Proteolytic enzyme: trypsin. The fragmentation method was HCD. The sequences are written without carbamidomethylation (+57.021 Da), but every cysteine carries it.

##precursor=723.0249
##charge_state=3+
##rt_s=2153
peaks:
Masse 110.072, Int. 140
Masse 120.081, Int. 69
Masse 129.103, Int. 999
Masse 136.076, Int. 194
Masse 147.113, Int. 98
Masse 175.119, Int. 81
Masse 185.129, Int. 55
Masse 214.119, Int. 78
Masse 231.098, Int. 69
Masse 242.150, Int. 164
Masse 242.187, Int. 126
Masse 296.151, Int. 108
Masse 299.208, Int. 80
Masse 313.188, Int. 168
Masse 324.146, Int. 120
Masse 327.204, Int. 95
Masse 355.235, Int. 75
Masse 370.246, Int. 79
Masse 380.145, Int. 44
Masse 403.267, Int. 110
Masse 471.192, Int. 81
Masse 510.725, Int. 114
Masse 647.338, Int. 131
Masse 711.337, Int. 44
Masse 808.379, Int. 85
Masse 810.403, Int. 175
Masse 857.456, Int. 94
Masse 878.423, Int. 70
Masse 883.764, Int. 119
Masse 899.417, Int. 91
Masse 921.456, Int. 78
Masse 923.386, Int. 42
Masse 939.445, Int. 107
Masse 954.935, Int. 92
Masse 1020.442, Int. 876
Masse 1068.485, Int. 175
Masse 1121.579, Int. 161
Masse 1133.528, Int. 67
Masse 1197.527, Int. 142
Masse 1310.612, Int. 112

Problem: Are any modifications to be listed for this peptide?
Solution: Nope.

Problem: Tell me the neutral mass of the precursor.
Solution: Neutral mass = 3 × (m/z − 1.00728) = 2166.053 Da.

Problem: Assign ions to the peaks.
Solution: 147.113 is y1+ +K, 403.267 is y3+ +KQ, 647.338 is y5+ +ED, 810.403 is y6+ +Y, 939.445 is y7+ +E, 1068.485 is y8+ +E, 1197.527 is y9+ +E, 1310.612 is y10+ +L, 899.417 is y14++, 242.187 is b2+ +LK, 370.246 is b3+ +Q, 857.456 is b7+, 129.103 is y1-H2O+, 954.935 is y15-NH3++, 136.076 is Y immonium

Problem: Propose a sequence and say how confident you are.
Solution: LKQMEVQLEEEYEDKQK, probability 0.99

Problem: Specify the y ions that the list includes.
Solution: y1, y3, y5, y6, y7, y8, y9, y10 and y14.

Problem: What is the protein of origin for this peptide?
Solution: Unconventional myosin-XVIIIa (MYO18A, Q92614, Homo sapiens), residues 1608 to 1624; the same sequence is also encoded elsewhere (other genes: 1).